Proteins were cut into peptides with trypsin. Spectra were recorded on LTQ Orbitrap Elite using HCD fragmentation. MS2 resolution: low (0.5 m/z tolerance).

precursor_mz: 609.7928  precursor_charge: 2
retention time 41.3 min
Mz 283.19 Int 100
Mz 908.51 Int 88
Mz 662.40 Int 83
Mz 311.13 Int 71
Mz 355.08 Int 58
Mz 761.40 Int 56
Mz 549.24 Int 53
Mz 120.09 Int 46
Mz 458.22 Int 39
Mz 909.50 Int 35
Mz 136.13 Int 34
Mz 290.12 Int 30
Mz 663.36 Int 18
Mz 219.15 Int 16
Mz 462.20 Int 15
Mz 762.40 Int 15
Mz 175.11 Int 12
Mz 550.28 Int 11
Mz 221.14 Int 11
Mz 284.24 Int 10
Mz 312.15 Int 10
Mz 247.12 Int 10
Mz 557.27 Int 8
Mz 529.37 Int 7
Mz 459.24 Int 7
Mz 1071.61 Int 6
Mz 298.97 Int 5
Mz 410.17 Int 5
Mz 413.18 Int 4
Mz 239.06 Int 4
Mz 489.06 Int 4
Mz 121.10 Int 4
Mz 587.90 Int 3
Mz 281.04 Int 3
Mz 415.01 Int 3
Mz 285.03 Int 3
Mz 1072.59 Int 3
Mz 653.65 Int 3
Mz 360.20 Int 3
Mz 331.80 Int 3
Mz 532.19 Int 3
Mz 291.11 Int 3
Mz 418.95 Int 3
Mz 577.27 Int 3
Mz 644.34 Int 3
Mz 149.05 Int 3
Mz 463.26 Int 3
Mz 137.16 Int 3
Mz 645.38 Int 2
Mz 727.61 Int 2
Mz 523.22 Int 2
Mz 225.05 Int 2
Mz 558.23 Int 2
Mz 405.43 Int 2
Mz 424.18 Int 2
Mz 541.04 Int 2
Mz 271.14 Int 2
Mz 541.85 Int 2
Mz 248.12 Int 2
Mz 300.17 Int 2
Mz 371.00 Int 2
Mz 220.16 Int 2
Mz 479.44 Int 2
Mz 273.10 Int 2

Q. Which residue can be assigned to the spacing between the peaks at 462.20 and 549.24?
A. For a gap of 87.04, the match is serine (S), with residue mass 87.03.

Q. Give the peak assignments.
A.
136.13,imm Y
175.11,y(1)+
273.10,y(2)-NH3+
283.19,a(2)+
290.12,y(2)+
311.13,b(2)+
331.80,y(6)++
458.22,b(3)+
459.24,b(3)+ 13C
462.20,y(4)+
463.26,y(4)+ 13C
529.37,a(4)+
532.19,y(5)-NH3+
549.24,y(5)+
550.28,y(5)+ 13C
557.27,b(4)+
558.23,b(4)+ 13C
644.34,y(6)-H2O+
662.40,y(6)+
663.36,y(6)+ 13C
761.40,y(7)+
762.40,y(7)+ 13C
908.51,y(8)+
909.50,y(8)+ 13C
1071.61,y(9)+
1072.59,y(9)+ 13C

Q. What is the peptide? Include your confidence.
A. FYFVISGDDR
Confidence: confident, 99%

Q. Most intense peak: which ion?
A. The ion at m/z 283.19 is a(2)+, corresponding to the first 2 residues (FY), charge 1+, minus CO.

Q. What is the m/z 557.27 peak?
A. Ion b(4)+ is the peak at m/z 557.27: the first 4 residues (FYFV), charge 1+.

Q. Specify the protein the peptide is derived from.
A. Major tropism determinant N-terminal domain-containing protein (Ccel_1095, B8HZV4, Ruminiclostridium cellulolyticum), residues 66 to 75.

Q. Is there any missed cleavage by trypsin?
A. No site was missed.